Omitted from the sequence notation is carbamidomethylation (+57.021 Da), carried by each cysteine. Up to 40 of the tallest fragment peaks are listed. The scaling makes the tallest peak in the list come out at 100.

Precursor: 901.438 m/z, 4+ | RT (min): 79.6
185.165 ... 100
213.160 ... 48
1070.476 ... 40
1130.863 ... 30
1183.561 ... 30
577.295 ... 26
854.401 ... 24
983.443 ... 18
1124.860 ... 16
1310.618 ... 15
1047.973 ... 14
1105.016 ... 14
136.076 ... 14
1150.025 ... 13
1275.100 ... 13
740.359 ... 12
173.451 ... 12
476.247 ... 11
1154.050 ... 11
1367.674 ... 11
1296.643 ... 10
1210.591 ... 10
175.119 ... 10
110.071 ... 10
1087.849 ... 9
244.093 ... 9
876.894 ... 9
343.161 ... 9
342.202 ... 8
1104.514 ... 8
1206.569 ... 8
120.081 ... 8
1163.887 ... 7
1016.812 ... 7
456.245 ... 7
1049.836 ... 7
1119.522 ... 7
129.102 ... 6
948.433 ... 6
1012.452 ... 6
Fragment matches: 175.119 [y1 +R] | 476.247 [y4 +TAE] | 577.295 [y5 +T] | 740.359 [y6 +Y] | 854.401 [y7 +N] | 983.443 [y8 +E] | 1070.476 [y9 +S] | 1183.561 [y10 +L] | 1296.643 [y11 +I] | 1367.674 [y12 +A] | 1150.025 [y21^2+] | 1206.569 [y22^2+ +I] | 1275.100 [y23^2+ +H] | 1310.618 [y24^2+ +A] | 1016.812 [y28^3+] | 1049.836 [y29^3+ +V] | 1087.849 [y30^3+ +N] | 1130.863 [y31^3+ +E] | 1163.887 [y32^3+ +V] | 213.160 [b2 +IV] | 342.202 [b3 +E] | 456.245 [b4 +N] | 1154.050 [b22^2+] | 1210.591 [b23^2+ +I] | 185.165 [a2] | 244.093 [internal-EN] | 343.161 [internal-VEN] | 110.071 [imm(H)] | 120.081 [imm(F)] | 136.076 [imm(Y)]
Leading candidate: IVENVDEAIAHIAEFGSSHSEAILSENYTTAER
Chance of being right: 0.99
Mods: none
Elemental formula: C155H240N42O57
Monoisotopic mass: 3601.7172 Da
Bond coverage: 19 of 32
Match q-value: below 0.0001
Measured neutral mass: 3601.723 Da
Order not fixed by the main ion series: D6-I9, A13-E21, T30-E32

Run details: The study covers Sulfurospirillum multivorans and Sulfurospirillum cavolei NBRC 109482. The sample: material: cells; extract: crude extract, short SDS gel cleanup. The proteins were cleaved with trypsin. The spectra come from Orbitrap Fusion, and fragmentation was by HCD.